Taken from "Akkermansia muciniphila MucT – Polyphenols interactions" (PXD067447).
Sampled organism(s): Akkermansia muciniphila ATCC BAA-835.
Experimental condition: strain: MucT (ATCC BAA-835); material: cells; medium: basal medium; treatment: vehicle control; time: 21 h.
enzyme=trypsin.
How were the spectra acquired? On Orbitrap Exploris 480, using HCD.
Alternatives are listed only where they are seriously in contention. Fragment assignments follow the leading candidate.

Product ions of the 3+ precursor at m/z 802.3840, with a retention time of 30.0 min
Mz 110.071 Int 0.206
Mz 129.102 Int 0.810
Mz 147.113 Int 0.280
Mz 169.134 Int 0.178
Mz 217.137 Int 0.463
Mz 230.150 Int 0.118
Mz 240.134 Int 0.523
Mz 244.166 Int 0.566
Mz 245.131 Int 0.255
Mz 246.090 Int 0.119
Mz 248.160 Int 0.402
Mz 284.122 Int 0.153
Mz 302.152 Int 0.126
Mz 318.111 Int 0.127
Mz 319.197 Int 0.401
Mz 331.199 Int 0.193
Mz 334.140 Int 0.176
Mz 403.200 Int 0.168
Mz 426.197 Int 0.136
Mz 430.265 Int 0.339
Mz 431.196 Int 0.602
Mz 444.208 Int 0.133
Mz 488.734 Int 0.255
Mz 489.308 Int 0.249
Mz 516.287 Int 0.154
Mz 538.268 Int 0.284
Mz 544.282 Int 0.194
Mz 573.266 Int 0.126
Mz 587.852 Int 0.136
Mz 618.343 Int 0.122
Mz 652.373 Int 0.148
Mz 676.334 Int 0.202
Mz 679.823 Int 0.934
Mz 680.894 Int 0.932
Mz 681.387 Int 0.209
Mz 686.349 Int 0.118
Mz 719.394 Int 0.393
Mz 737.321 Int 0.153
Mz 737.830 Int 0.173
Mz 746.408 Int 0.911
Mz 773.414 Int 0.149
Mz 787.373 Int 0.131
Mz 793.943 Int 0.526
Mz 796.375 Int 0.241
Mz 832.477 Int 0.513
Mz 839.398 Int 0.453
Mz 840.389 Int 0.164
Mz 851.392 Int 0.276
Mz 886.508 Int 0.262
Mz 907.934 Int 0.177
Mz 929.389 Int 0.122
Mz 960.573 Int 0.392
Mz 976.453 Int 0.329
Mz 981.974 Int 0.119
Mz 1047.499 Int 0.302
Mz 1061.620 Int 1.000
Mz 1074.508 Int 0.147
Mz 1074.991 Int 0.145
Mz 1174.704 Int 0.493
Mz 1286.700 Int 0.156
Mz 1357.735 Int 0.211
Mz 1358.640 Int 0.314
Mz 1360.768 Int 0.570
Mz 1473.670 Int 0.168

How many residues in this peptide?
Its length is 21 residues.

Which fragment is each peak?
- y1 +K, 147.113
- y2 +P, 244.166
- y3 +S, 331.199
- y4 +V, 430.265
- y6 +MD, 676.334
- y7 +Y, 839.398
- y8 +H, 976.453
- y8++, 488.734
- y9++ +V, 538.268
- y12 +PAD, 1358.640
- y12++, 679.823
- y13 +D, 1473.670
- y15++ +EV, 851.392
- y16++ +I, 907.934
- y19++ +GEF, 1074.508
- b4, 444.208
- b9, 1047.499
- y1-H2O, 129.102
- b2-H2O, 240.134
- b4-H2O, 426.197
- b5-H2O, 573.266
- b6-H2O, 686.349
- a2, 230.150
- prec-H2O+++, 796.375
- int(DPA), 284.122
- int(GEF), 334.140
- immonium H, 110.071

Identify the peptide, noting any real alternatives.
EKGEFIEVDPADVHYMDVSPK
Probability correct: 99%
Other possibilities: none
Likely interfering peptide: IMGEITKITEGIATK, 2+, precursor 802.95. Ions: b2 245.131, y2 248.160, b3 302.152, y3 319.197, b4 431.196, b5 544.282, y6 618.343, y7 719.394, y8 832.477, b8 886.508, y9 960.573, y10 1061.620, y11 1174.704, b12 1286.700, b13 1357.735, y13 1360.768